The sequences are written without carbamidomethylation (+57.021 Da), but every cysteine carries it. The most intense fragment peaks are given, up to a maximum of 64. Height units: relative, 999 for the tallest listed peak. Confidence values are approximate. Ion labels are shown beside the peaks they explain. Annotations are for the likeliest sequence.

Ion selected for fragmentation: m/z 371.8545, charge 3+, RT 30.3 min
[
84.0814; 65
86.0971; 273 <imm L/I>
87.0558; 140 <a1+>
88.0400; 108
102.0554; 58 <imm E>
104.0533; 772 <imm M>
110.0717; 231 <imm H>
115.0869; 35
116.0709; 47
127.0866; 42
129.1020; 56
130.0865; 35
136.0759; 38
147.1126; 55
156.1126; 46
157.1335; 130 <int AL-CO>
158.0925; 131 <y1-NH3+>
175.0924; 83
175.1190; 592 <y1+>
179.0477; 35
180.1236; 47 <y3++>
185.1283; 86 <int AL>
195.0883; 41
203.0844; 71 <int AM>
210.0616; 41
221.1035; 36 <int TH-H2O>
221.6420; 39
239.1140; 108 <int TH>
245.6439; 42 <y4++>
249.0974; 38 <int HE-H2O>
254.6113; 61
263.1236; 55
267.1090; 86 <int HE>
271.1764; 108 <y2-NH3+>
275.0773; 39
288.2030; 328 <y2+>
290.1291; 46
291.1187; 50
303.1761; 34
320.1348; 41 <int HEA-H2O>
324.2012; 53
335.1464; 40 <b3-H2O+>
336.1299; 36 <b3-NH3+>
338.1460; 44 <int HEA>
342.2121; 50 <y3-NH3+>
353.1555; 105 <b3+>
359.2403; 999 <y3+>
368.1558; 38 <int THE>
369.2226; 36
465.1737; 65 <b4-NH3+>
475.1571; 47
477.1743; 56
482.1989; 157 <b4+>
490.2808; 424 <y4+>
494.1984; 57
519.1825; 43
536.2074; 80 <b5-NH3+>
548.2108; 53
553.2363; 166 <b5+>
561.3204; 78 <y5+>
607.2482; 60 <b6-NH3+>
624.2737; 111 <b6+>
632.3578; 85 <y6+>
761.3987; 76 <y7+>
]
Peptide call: NTHEAAMALR, firm, 99%
Modifications: none; Monoisotopic mass: 1112.5397 Da; Error: +1.8 ppm; Bond coverage: 7 of 9; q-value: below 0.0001; Source protein: Large ribosomal subunit protein uL22 (rpl-17, Q9BL19); Organism: Caenorhabditis elegans; Residues the ladder does not order: N1-H3

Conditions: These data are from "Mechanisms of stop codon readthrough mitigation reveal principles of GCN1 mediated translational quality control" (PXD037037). Species in the dataset: Caenorhabditis elegans and Homo sapiens. Protease for the digest: trypsin. Fragmentation was carried out by HCD, with Q Exactive HF as the instrument.